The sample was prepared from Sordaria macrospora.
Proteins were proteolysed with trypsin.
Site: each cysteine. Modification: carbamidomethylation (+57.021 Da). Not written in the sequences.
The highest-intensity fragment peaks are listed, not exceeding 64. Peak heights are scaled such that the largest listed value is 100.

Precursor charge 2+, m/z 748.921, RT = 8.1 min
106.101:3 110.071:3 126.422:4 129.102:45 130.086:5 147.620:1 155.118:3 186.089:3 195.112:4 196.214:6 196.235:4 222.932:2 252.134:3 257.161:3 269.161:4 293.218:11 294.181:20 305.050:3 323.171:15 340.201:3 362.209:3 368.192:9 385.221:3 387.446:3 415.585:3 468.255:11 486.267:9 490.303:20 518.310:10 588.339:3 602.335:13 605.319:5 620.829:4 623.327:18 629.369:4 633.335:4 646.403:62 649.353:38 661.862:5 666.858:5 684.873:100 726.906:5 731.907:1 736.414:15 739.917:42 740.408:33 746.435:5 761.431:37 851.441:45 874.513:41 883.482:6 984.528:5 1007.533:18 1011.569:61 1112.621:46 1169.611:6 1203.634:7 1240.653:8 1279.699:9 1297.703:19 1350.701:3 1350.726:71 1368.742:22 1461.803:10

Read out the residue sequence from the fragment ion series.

The uncharged mass of the precursor at m/z 748.921 (2+) is 1495.827 Da.

Here is the y series, read from the C-terminus and starting from water plus a proton (19.018):
y2 294.181: +275.163 = tentatively F + K, order unknown
y4 490.303: +196.122 = tentatively P + V, order unknown
y5 646.403: +156.100 = R
y6 761.431: +115.028 = D
y7 874.513: +113.082 = L/I
y8 1011.569: +137.056 = H
y9 1112.621: +101.052 = T
y11 1297.703: +185.082 = tentatively A + N, or G + Q, order unknown
y12 1368.742: +71.039 = A
Whole peptide (MH+) minus the last y ion: 128.09 = K

b-ion ladder, read starting at the N-terminus, from a single proton (1.007):
b ion 257.161: +256.154 = tentatively K + Q, order unknown
b ion 385.221: +128.060 = Q
b ion 486.267: +101.046 = T
b ion 623.327: +137.060 = H
b ion 736.414: +113.087 = L/I
b ion 851.441: +115.027 = D
b ion 1007.533: +156.092 = R
b ion 1350.726: +343.193 = a gap, not read here
MH+ minus water minus the last b ion: 128.10 = K

Across the two ladders, b 257.161 to the complement of y 1297.703: 57.02 = G
Across the two ladders, b 1350.726 to the complement of y 294.181: 147.06 = F

So far the sequence reads KAGQTHLDR[196.122]FK, with masses in place of the unread parts. L stands for leucine or isoleucine, which have the same mass.

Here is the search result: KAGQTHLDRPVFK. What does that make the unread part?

Gap 196.122 -> PV (196.121)
The peptide's calculated mass is 1495.826 Da.

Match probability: 99%
Peak identities: 294.181 y2, 490.303 y4, 646.403 y5, 761.431 y6, 874.513 y7, 1011.569 y8, 1112.621 y9, 1297.703 y11, 649.353 y11^2, 1368.742 y12, 684.873 y12^2, 257.161 b3, 385.221 b4, 486.267 b5, 623.327 b6, 736.414 b7, 851.441 b8, 1007.533 b9, 602.335 b11^2, 1350.726 b12, 129.102 y1-H2O, 130.086 y1-NH3, 1279.699 y11-H2O, 368.192 b4-NH3, 468.255 b5-H2O, 605.319 b6-H2O, 666.858 b12-H2O^2, 739.917 precursor-H2O^2, 740.408 precursor-NH3^2, 186.089 int GQ, 110.071 immonium H